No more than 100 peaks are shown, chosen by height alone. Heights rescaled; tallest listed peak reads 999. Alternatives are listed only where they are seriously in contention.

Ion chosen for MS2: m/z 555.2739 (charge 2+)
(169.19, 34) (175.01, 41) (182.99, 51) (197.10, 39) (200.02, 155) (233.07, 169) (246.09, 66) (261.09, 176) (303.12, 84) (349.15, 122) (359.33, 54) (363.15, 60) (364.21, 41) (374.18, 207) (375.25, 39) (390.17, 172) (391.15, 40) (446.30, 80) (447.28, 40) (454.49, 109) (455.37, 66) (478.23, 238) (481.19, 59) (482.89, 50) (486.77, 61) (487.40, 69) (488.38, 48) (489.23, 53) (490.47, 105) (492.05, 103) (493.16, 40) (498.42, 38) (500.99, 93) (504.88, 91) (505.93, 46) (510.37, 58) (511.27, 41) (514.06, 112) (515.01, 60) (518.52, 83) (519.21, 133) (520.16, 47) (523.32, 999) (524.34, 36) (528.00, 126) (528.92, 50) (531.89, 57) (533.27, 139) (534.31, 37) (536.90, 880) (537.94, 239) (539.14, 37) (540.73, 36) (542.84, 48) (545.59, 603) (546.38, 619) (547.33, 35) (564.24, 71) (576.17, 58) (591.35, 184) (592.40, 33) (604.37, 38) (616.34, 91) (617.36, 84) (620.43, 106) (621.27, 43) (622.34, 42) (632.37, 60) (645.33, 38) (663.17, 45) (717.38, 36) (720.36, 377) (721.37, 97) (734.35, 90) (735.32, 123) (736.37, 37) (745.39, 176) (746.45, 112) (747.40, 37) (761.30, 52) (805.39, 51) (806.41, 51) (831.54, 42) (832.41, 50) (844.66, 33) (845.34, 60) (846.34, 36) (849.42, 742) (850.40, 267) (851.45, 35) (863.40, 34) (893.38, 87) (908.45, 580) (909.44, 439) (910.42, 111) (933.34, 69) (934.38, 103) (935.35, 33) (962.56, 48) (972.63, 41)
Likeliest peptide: M[+15.9949]LEEIETTK - 99%
Mass error: +1.0 ppm | Intensity explained: 29% | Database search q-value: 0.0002 | Species: Haloferax volcanii | Residues whose order the peaks leave open: T7-K9
Annotation: a2 = 233.07, b2 = 261.09, y3 = 349.15, b3 = 390.17, b3 M+1 = 391.15, y4 = 478.23, b4 = 519.21, b4 M+1 = 520.16, precursor-H2O²⁺ = 546.38, y5 = 591.35, y5 M+1 = 592.40, b5 = 632.37, y6 = 720.36, y6 M+1 = 721.37, b6 = 761.30, y7-NH3 = 832.41, y7 = 849.42, y7 M+1 = 850.40, y8 = 962.56

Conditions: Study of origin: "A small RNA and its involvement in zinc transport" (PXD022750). Species of origin: Haloferax volcanii. Sample details: strain: H66; genotype: wild type; material: cells; extract: cytosolic fraction; medium: Hv-Ca medium with uracil; time: exponential phase (OD650 0.6-0.74). Cleavage enzyme: trypsin. For these measurements the instrument was LTQ Orbitrap Velos and fragmentation was done by CID. Fragments were measured at unit resolution, so match them within 0.5 m/z.